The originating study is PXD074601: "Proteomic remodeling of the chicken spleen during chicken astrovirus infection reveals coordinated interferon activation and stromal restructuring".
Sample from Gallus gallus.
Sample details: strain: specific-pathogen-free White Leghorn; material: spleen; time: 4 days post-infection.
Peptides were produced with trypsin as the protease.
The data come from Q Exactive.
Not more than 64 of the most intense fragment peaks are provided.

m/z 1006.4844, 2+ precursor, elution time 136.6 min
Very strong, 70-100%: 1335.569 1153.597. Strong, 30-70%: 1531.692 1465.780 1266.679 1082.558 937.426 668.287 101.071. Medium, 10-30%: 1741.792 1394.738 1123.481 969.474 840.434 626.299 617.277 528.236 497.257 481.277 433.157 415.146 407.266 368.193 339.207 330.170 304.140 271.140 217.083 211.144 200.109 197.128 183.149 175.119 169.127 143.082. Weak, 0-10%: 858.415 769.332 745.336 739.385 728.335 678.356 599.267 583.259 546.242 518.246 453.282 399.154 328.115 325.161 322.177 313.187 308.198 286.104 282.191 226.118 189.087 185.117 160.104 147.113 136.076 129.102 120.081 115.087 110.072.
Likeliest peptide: AAQPLPVPDDAPAWSSC(mmts)LK
Confidence: 99%
Other possibilities: none
PTMs: methylthio (MMTS) blocking on C17; Theoretical neutral mass: 2010.9543 Da; Cleavages seen: 10 of 18; Source protein: Synaptopodin (SYNPO, A0A8V0YQQ2); Species: Gallus gallus; Residues whose order the peaks leave open: P6-V7, P8-D9, D10-A11, P12-A13, S15-L18
Peak identities: 147.11 -> y1; 583.26 -> y5; 769.33 -> y6; 937.43 -> y8; 1123.48 -> y10; 1335.57 -> y12; 668.29 -> y12(2+); 1531.69 -> y14; 143.08 -> b2; 271.14 -> b3; 368.19 -> b4; 481.28 -> b5; 129.10 -> y1-18; 115.09 -> a2; 453.28 -> a5; 308.20 -> PLP internal; 328.12 -> PDD internal; 399.15 -> PDDA internal; 407.27 -> PLPV internal; 101.07 -> Imm-Q